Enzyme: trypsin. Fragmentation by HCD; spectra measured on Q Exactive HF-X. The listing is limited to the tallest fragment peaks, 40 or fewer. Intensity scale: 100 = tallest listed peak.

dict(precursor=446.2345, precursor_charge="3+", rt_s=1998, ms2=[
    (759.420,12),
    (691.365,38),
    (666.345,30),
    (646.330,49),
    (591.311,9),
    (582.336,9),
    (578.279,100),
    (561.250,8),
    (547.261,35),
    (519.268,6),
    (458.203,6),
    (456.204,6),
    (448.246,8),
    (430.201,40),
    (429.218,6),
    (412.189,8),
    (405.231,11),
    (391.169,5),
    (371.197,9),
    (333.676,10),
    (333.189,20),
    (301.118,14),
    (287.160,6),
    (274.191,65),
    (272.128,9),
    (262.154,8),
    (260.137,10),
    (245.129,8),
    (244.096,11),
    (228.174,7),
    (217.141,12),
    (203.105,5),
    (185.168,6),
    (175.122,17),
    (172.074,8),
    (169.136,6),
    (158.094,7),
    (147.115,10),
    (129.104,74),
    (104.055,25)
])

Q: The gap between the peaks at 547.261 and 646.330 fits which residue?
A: Gap 99.069: valine (V), residue mass 99.068.

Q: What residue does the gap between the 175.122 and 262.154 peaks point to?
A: Taking the difference yields 87.032, in agreement with serine (S), residue mass 87.032.

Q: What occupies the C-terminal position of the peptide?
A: Arginine (R).

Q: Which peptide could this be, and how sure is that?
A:
1) M[Oxidation]KDGVVIMNASR, 98%

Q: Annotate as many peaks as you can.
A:
m/z 578.279: y5
m/z 646.330: b6
m/z 691.365: y6
m/z 547.261: b5
m/z 104.055: M immonium
m/z 333.189: y3
m/z 175.122: y1
m/z 759.420: b7
m/z 371.197: int. DGVV
m/z 272.128: int. DGV
m/z 245.129: y2-NH3
m/z 262.154: y2
m/z 561.250: y5-NH3
m/z 158.094: y1-NH3
m/z 519.268: a5
m/z 391.169: b3

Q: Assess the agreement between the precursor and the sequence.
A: Using the theoretical m/z of 446.2286, one obtains an error of +13.3 ppm.

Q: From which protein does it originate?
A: D-2-hydroxyacid dehydrogenase (KII88_01700, A0AB35FX83, Leuconostoc gelidum), residues 224 to 235; it is shared, with other genes numbering 1.

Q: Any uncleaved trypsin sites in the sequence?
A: The number of missed sites is 1: after K2.

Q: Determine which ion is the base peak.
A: m/z 578.279, ion y5, the last 5 residues (MNASR), charge 1+.